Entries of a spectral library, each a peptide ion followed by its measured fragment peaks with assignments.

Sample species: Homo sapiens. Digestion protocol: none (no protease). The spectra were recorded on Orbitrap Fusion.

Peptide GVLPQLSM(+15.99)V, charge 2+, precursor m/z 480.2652
84.044 37 immonium Q-NH3
84.081 69
86.097 633 immonium L/I
115.087 48
118.086 57 y1
120.081 37
129.102 257 a2
132.102 46
157.097 149 b2
173.477 58
173.486 139
198.124 42 internal PQ-CO
201.124 39 y2-CH4SO
225.161 79
226.119 203 internal PQ
233.150 33
235.075 39 internal SM(+15.99)
265.122 44 y2
270.182 173 b3
313.679 54
339.203 135 internal LPQ
352.155 174 y3
402.220 39
408.226 46
426.236 43 internal PQLS
433.925 56
456.938 41
465.238 51 y4
566.941 34
608.380 170 b6
616.384 47
626.354 82 y6-CH4SO
690.352 999 y6
695.410 55 b7
729.467 46
803.436 66 y7
842.444 72 b8
843.514 62
844.494 72
959.515 143
Estimated confidence: very high

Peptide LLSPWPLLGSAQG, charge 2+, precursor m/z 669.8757
101.070 46 immonium Q
159.091 77 immonium W
173.481 47
183.149 83 internal PL-CO
187.071 115 y2-NH3
198.087 42
199.180 111 a2
200.102 93 internal AQ
204.097 119 y2
211.144 80 internal PL
227.175 95 b2
256.144 133 internal PW-CO
258.108 52 y3-NH3
284.139 143 internal PW
314.207 101 b3
324.228 63 internal PLL
344.156 100 y4-H2O
371.170 209 internal SPW
397.223 45 internal WPL
419.188 409 y5
431.085 46
494.275 57 internal PWPL
532.272 194 y6
569.345 101 a5
597.340 688 b5
667.378 116
694.392 92 b6
725.382 70 y8-NH3
742.409 999 y8
807.477 274 b7
902.549 50 b8-H2O
920.561 995 b8
977.581 78 b9
1025.542 155 y10
1064.615 55 b10
1117.638 48 b11-H2O
1135.650 215 b11
1263.708 198 b12
1320.731 120
1338.743 327 p
Estimated confidence: very high